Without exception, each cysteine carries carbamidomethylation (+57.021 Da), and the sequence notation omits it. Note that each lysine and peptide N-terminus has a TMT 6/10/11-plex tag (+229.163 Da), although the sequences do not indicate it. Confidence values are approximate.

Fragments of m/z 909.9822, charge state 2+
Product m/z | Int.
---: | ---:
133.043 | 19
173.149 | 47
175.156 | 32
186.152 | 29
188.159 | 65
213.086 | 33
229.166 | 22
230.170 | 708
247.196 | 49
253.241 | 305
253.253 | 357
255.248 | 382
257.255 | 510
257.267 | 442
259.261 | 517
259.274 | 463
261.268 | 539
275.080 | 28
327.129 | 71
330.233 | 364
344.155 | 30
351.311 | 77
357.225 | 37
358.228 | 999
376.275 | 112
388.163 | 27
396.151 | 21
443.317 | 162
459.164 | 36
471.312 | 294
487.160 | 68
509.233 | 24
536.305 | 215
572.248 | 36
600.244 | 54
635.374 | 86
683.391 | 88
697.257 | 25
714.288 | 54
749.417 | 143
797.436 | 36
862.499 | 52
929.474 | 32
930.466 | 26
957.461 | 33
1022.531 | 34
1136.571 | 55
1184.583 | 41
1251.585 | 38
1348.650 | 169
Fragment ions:
* 376.275 = y(1)
* 536.305 = y(2)
* 635.374 = y(3)
* 749.417 = y(4)
* 862.499 = y(5)
* 1022.531 = y(6)
* 1136.571 = y(7)
* 1348.650 = y(9)
* 358.228 = b(1)
* 471.312 = b(2)
* 683.391 = b(4)
* 797.436 = b(5)
* 957.461 = b(6)
* 1184.583 = b(8)
* 330.233 = a(1)
* 443.317 = a(2)
* 929.474 = a(6)
* 327.129 = int(PDN)
* 388.163 = int(NCL)
* 487.160 = int(PDNC)
* 600.244 = int(PDNCL)
* 714.288 = int(PDNCLN)
* 133.043 = imm C(cam)
* 230.170 = whole tag
Best candidate: QIPDNCLNVCK (prob. 99%)
Modifications: only the fixed ones | Chemical formula: C71[13C]8H133N19[15N]2O23S2 | Mass error: -1.9 ppm | Matched intensity: 48% | Bonds covered: 9 of 10 | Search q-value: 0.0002 | From protein: Uncharacterized protein (MGAL_10B022346, A0A8B6ETT5) | Taxon: Mytilus galloprovincialis | Precursor neutral mass: 1817.950 Da | Order not fixed by the main ion series: P3-D4

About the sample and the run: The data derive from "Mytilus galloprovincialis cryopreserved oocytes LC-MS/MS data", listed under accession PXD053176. The material is from Mytilus galloprovincialis. The digestion used trypsin. Acquisition was done on LTQ Orbitrap Elite.